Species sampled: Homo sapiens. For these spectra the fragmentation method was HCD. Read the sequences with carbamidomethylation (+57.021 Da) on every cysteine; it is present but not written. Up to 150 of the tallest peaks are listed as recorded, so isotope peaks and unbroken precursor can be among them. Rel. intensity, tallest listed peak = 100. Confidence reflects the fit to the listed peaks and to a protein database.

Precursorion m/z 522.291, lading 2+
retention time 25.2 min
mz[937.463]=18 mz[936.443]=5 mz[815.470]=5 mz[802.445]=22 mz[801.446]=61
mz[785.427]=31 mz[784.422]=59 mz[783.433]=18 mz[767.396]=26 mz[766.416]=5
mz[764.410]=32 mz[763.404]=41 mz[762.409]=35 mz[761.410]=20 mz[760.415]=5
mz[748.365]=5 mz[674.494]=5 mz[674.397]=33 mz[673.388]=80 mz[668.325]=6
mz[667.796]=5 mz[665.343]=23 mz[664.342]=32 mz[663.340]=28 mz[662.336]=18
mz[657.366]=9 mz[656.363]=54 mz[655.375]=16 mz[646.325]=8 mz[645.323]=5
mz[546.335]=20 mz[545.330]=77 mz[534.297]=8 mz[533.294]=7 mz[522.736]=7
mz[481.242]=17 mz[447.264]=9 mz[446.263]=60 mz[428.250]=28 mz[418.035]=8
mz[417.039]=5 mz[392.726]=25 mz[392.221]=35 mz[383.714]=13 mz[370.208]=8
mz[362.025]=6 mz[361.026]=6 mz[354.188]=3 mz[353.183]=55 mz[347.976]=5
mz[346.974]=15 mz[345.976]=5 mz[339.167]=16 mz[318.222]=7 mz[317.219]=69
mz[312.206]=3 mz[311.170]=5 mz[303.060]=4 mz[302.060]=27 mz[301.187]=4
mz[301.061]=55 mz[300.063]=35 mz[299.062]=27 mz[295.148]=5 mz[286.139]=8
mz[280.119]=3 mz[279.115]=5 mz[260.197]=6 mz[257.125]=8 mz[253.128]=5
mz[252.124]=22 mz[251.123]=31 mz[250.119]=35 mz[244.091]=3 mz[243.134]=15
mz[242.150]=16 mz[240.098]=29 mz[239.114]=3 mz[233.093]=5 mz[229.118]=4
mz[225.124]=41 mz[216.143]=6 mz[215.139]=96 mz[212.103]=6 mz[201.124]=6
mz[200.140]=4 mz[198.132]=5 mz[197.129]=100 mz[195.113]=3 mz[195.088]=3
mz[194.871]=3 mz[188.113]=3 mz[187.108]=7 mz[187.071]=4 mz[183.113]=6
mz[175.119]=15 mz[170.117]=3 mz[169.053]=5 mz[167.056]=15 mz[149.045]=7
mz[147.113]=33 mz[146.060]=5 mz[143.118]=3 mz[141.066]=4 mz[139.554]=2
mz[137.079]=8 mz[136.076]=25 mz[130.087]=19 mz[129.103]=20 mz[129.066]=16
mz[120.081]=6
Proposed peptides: {"ELQQVEGLK": "99%"}
Mods: none
Formula: C45H78N12O16
Explained intensity: 52%
Observed mass: 1042.567 Da
Order not fixed by the main ion series: E1-L2
Annotation:
- y1-H2O, 129.10
- y1-NH3, 130.09
- y1, 147.11
- int(EG), 187.07
- int(VE-CO), 201.12
- a2, 215.14
- a2 isotope, 216.14
- b2-H2O, 225.12
- int(VE), 229.12
- int(LQ), 242.15
- b2, 243.13
- int(QQ), 257.13
- y2, 260.20
- int(VEG), 286.14
- y3, 317.22
- y3 isotope, 318.22
- b3-H2O, 353.18
- b3-H2O isotope, 354.19
- int(LQQ), 370.21
- y7-H2O²⁺, 392.22
- y7-H2O²⁺ isotope, 392.73
- y4-H2O, 428.25
- y4, 446.26
- y4 isotope, 447.26
- b4-H2O, 481.24
- y5, 545.33
- y5 isotope, 546.34
- y6-H2O, 655.38
- y6-NH3, 656.36
- y6-NH3 isotope, 657.37
- y6, 673.39
- y6 isotope, 674.40
- y7-H2O, 783.43
- y7-NH3, 784.42
- y7-NH3 isotope, 785.43
- y7, 801.45
- y7 isotope, 802.45